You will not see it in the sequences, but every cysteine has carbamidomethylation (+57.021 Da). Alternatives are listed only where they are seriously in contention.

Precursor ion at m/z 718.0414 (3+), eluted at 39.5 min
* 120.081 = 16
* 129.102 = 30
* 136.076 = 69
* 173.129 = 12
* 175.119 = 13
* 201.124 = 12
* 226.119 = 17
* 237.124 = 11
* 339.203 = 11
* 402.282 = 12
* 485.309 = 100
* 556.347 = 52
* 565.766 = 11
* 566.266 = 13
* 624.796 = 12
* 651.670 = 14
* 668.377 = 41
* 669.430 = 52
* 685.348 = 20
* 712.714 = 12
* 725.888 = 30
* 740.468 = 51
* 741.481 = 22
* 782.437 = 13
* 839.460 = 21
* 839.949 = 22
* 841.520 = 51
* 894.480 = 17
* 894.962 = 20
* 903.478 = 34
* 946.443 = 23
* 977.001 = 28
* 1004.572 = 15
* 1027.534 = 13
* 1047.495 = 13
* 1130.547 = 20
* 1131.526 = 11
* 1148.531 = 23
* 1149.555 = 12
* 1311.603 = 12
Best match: GNDQVRFETTYTALAPQLK
Confidence: 90%
Modified residues: none | Formula: C95H150N26O31 | Monoisotopic mass: 2151.0960 Da | Share of listed intensity explained: 58% | Observed mass: 2151.102 Da | Stretches of unproven order: G1-E8, P16-K19
Fragment annotation: 120.08 = immonium F; 129.10 = y1-H2O; 136.08 = immonium Y; 226.12 = int. PQ; 339.20 = int. PQL; 485.31 = y4; 556.35 = y5; 565.77 = b10-H2O^2+; 566.27 = b10-NH3^2+; 669.43 = y6; 740.47 = y7; 841.52 = y8; 946.44 = b8; 1004.57 = y9; 1047.50 = b9; 1131.53 = b10-NH3; 1148.53 = b10; 1311.60 = b11

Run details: The protease here was trypsin. The instrument was LTQ Orbitrap Elite, and the fragmentation method was HCD.